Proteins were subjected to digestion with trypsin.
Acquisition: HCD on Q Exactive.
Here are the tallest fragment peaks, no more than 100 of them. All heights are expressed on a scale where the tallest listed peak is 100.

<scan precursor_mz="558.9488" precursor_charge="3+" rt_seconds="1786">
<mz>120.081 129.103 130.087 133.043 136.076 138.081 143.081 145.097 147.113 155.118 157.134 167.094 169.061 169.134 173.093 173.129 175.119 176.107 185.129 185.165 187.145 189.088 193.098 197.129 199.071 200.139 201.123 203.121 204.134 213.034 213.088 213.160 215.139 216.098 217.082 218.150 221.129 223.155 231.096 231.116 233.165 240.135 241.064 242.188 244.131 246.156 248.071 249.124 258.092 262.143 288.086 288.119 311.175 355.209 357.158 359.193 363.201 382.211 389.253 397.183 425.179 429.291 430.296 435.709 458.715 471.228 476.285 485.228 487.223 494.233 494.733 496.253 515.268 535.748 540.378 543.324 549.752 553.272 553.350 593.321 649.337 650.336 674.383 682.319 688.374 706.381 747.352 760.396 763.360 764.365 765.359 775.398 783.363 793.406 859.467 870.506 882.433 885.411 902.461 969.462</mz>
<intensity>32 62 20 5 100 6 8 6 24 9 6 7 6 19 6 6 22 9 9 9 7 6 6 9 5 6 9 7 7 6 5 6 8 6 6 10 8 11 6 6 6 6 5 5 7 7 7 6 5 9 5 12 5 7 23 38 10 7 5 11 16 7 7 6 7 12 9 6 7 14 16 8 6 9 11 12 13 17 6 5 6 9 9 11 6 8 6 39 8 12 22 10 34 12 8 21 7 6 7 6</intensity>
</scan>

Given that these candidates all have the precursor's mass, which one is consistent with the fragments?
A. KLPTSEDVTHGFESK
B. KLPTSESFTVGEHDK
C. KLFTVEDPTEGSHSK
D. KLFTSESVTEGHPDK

Candidate D, KLFTSESVTEGHPDK. In terms of matched b and y ions, the counts are 2 for A, 4 for B, 3 for C and 15 for D.

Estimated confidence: 99%
Fragment matches: imm(F) at 120.081; y1-H2O at 129.103; y1-NH3 at 130.087; y1 at 147.113; b2 at 242.188; y2-H2O at 244.131; y2 at 262.143; int. TEG at 288.119; y3 at 359.193; b3 at 389.253; int. TEGH at 425.179; y9++ at 485.228; y4 at 496.253; y10++ at 549.752; y5 at 553.272; y6 at 682.319; b6-H2O at 688.374; b6 at 706.381; y7-H2O at 765.359; b7-H2O at 775.398; y7 at 783.363; b7 at 793.406; y8 at 882.433; y9 at 969.462